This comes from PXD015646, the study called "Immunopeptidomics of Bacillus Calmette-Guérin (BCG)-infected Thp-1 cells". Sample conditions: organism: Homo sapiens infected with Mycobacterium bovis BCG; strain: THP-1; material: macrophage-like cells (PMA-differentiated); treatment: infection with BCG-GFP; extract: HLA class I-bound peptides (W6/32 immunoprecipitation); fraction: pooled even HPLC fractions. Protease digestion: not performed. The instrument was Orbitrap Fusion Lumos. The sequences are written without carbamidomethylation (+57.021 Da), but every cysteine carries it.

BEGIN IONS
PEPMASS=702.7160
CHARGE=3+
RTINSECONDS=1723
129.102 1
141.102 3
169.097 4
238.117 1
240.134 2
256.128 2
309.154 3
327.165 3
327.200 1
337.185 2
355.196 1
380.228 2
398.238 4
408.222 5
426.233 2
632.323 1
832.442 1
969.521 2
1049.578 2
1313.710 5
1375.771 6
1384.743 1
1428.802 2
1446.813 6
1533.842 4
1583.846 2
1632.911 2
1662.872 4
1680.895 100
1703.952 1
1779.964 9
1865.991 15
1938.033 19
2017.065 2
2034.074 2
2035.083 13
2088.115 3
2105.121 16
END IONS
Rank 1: APASVPAQAPKRTQAPTKASE
Reliability: 90%
PTMs: none
Molecular formula: C90H152N28O30
Calculated mass: 2105.1229 Da
Share of listed intensity explained: 75%
Bonds covered: 9 of 20
Observed mass: 2105.126 Da
Order not fixed by the main ion series: A7-Q8, P10-A15, P16-E21
Fragment assignments:
632.323 y6
1313.710 y12
1384.743 y13 +A
1583.846 y15 +AQ
1680.895 y16 +P
1779.964 y17 +V
1938.033 y19 +AS
969.521 y19 2+
2035.083 y20 +P
169.097 b2 +AP
240.134 b3 +A
327.165 b4 +S
426.233 b5 +V
1662.872 y16-H2O
832.442 y16-NH3 2+
2017.065 y20-H2O
309.154 b4-H2O
408.222 b5-H2O
141.102 a2
398.238 a5
238.117 internal-PAS-H2O
256.128 internal-PAS
327.200 internal-PTK
355.196 internal-PASV